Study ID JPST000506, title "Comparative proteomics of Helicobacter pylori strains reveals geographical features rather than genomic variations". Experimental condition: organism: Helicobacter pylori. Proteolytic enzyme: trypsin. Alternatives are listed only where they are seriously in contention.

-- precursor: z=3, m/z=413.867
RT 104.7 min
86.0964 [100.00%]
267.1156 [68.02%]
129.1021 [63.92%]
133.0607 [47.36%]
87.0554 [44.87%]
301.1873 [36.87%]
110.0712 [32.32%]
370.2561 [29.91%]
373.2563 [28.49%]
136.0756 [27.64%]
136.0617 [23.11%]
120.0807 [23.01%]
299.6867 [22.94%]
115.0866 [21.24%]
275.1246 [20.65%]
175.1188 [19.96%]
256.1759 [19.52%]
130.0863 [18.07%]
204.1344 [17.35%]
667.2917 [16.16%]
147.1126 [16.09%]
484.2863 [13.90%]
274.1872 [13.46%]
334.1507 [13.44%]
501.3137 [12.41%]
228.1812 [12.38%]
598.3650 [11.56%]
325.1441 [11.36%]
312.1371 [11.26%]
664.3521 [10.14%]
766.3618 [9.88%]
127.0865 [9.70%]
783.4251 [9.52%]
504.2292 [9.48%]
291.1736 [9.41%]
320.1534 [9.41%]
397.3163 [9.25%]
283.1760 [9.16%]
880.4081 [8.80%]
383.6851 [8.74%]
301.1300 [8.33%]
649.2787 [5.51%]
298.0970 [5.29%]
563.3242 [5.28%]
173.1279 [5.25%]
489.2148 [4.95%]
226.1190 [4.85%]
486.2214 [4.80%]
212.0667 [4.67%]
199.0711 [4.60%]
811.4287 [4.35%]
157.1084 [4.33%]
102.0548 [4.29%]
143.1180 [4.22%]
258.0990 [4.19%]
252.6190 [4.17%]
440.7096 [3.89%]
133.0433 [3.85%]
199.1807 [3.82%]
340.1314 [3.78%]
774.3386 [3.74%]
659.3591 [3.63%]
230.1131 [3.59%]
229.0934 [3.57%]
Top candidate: HHQTYVNNLN [99%]
Share of listed intensity explained: 37%
Bonds covered: 6 of 9
Species: Helicobacter pylori
Observed mass: 1238.579 Da
Specificity: one end was not made by the enzyme
Fragment annotation:
86.0964 immonium L/I
133.0607 y1
87.0554 immonium N
110.0712 immonium H
136.0756 immonium Y
275.1246 b2
667.2917 b5
334.1507 b5^2
325.1441 b5-H2O^2
766.3618 b6
504.2292 b4
880.4081 b7
383.6851 b6^2
649.2787 b5-H2O
489.2148 b8-NH3^2
486.2214 b4-H2O
252.6190 b4^2
440.7096 b7^2